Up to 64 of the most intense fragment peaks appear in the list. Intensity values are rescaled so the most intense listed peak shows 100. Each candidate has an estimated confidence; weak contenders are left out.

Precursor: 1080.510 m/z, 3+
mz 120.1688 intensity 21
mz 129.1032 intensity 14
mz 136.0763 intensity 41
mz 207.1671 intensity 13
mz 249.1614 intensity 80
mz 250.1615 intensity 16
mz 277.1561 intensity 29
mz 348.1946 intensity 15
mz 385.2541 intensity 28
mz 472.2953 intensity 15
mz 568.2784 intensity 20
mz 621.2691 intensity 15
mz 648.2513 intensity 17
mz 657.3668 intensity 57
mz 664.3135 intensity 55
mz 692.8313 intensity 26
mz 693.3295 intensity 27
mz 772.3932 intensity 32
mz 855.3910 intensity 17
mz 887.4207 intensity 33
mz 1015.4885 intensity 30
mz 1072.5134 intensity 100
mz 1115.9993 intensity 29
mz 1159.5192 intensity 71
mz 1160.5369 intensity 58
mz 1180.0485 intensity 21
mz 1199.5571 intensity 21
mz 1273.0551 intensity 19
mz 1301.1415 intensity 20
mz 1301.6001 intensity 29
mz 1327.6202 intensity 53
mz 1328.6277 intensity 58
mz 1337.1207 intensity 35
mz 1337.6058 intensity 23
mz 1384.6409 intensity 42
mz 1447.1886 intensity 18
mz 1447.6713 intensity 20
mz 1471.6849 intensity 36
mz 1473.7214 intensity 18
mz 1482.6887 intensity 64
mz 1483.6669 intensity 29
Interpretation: YIAGYAGWKPSSGGGSGTASGPASGGADDGQSPLR (highly likely, 90%)
Modifications: none
Molecular formula: C138H207N41O50
Calculated mass: 3238.4915 Da
Bonds covered: 14 of 34
From protein: Methionine synthase (C3Y92_10120, A0A4V0YQU9)
Protein positions: 569-603
Residues the ladder does not order: Y1-I2, G4-Y5, A6-A19, P22-A23, G26-A27, G30-Q31, P33-R35
Peak labels:
  385.25 y3+
  472.30 y4+
  657.37 y6+
  772.39 y7+
  887.42 y8+
  1015.49 y10+
  1072.51 y11+
  1159.52 y12+
  1327.62 y14+
  664.31 y14++
  1384.64 y15+
  692.83 y15++
  1471.68 y16+
  277.16 b2+
  348.19 b3+
  568.28 b5+
  249.16 a2+
  136.08 immonium Y
  693.33 y15++ iso1
  1328.63 y14+ iso1

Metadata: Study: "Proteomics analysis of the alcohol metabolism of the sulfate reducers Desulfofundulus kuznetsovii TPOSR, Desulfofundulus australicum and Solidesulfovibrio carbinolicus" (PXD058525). Conditions of this sample: material: cells; genotype: wild type; treatment: electron donor: methanol; dose: 20 mM; medium: sulfate basal medium with cobalt and vitamin B12; time: mid-exponential phase. Proteolysis was carried out with trypsin. Note that the data were acquired on Orbitrap Exploris 480 with HCD fragmentation.